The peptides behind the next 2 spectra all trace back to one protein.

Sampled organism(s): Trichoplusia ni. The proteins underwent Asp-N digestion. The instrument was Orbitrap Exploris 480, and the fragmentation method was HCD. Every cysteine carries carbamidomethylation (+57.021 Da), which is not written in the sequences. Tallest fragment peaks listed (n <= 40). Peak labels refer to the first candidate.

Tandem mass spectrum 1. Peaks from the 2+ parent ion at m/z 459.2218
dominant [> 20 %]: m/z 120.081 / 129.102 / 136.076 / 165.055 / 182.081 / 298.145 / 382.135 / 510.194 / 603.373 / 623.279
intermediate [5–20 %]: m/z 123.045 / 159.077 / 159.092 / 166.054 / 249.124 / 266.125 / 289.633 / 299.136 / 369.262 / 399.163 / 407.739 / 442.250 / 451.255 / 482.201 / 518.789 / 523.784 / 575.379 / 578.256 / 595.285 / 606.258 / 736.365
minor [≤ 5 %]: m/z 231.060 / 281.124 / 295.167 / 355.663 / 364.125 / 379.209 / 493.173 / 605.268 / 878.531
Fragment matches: immonium Y = 136.076, y1 = 182.081, int HQ = 266.125, y2 = 295.167, b3-H2O = 364.125, int HQL = 379.209, b3 = 382.135, a4 = 482.201, b4-NH3 = 493.173, b4 = 510.194, a5 = 595.285, b5-H2O = 605.268, b5-NH3 = 606.258, b5 = 623.279, b6 = 736.365
Match: DEHQLLY - 0.98

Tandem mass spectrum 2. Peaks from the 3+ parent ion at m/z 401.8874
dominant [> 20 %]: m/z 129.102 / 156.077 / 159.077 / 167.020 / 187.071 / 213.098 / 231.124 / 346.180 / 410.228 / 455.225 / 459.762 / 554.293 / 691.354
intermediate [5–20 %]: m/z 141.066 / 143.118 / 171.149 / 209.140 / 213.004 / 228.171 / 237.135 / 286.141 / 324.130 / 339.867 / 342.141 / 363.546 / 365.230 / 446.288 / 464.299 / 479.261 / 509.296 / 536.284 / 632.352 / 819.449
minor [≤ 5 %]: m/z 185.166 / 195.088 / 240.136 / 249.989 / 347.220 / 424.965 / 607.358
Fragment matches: y1 = 156.077, a2 = 159.077, b2 = 187.071, y2-H2O = 195.088, int HV-CO = 209.140, y2 = 213.098, int VK = 228.171, int HV = 237.135, b3 = 286.141, y3-H2O = 324.130, y9+++ = 339.867, y3 = 342.141, y6++ = 346.180, y10+++ = 363.546, int VKH = 365.230, y7++ = 410.228, y4 = 455.225, y8++ = 459.762, int VVKH = 464.299, int HVLE = 479.261, y9++ = 509.296, y5-H2O = 536.284, y5 = 554.293, b6-H2O = 632.352, y6 = 691.354, y7 = 819.449
Match: DAVVKHVLEGH - 0.99

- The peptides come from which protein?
  Coatomer subunit alpha (LOC113495443, A0A7E5VNQ1).

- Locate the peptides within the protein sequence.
  DAVVKHVLEGH (201-211), DEHQLLY (1167-1173).

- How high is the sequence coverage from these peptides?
  Residues covered: 18; residues in the protein: 1238; coverage: 1%.